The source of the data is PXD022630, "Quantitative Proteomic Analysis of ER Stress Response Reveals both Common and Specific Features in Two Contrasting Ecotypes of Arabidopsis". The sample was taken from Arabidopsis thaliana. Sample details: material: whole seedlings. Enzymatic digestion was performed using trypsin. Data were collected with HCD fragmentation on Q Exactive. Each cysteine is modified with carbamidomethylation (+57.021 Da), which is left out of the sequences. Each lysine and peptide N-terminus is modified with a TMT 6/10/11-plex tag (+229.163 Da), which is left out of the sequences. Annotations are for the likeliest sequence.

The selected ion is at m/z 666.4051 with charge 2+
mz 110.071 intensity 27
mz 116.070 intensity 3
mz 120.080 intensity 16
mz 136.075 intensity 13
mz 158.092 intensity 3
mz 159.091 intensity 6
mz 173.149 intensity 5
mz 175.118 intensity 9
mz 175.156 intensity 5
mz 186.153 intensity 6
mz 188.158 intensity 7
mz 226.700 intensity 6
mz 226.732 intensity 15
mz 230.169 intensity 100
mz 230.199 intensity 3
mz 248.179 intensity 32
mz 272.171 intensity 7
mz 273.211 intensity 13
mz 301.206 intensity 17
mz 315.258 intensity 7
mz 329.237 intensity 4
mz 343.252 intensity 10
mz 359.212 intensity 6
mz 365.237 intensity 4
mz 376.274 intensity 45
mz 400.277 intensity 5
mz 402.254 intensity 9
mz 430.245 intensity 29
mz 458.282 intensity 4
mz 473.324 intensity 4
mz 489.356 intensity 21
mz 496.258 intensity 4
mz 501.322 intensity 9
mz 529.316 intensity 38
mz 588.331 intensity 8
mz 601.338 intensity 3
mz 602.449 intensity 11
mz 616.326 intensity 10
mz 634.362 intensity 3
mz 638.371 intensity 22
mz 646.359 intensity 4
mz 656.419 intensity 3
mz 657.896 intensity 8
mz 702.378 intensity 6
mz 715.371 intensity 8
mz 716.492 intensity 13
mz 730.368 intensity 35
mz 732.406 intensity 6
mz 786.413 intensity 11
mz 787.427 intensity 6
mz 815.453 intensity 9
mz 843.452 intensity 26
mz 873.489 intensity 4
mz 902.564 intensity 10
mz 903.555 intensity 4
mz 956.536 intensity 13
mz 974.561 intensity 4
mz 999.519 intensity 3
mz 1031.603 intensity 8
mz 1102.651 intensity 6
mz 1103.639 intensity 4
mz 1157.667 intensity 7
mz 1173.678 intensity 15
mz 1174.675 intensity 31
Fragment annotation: 376.274 [y1], 489.356 [y2], 902.564 [y5], 1031.603 [y6], 301.206 [b1], 430.245 [b2], 616.326 [b3], 730.368 [b4], 843.452 [b5], 956.536 [b6], 273.211 [a1], 402.254 [a2], 588.331 [a3], 702.378 [a4], 815.453 [a5], 657.896 [prec-NH3(2+)], 159.091 [imm(W)], 230.169 [intact tag], 903.555 [y5 isotope]
Peptide: AEWNLIK
Match confidence: near certain, 99%
Chemical formula: C57[13C]8H104N12[15N]2O15 | Precursor error: -4.4 ppm | Explained intensity: 47% | Order not fixed by the main ion series: none